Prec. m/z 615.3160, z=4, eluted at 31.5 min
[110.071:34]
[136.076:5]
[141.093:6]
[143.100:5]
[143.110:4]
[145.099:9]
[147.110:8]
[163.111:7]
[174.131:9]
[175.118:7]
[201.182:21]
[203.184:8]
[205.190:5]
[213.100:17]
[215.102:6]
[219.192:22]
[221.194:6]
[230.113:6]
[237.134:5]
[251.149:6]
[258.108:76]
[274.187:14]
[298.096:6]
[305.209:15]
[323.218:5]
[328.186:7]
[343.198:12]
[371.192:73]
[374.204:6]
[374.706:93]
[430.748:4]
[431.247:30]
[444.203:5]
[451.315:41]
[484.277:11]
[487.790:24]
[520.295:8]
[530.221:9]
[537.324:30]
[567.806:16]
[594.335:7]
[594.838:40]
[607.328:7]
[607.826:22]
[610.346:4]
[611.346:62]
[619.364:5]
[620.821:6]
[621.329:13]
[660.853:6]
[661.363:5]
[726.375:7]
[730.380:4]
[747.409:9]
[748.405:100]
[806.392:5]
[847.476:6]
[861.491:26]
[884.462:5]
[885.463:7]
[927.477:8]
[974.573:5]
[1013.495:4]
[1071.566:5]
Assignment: [iTRAQ8plex]-SQVEVC[Carbamidomethyl]MSVPGRDEEK[iTRAQ8plex] (0.99)
Modifications: an iTRAQ 8-plex tag on the N-terminus, carbamidomethylation on C6 and an iTRAQ 8-plex tag on K16
Monoisotopic mass: 2457.2453 Da
Mass error: -4.2 ppm
Matched intensity: 20%
Backbone bonds with an ion: 8 of 15
Specificity: one end was not made by the enzyme
Assigned peaks: y1 451.315; y7^2+ 567.806; y9^2+ 660.853; y10^2+ 726.375; y11^2+ 806.392; b2 520.295; b3 619.364; b4 748.405; b5 847.476; intact tag 305.209

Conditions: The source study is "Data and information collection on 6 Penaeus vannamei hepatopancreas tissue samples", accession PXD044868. The sample material stems from Penaeus vannamei. Recorded for this sample: material: hepatopancreas; treatment: white spot syndrome virus infection; time: 12 h post infection. enzyme=trypsin. Spectrometer: Q Exactive HF.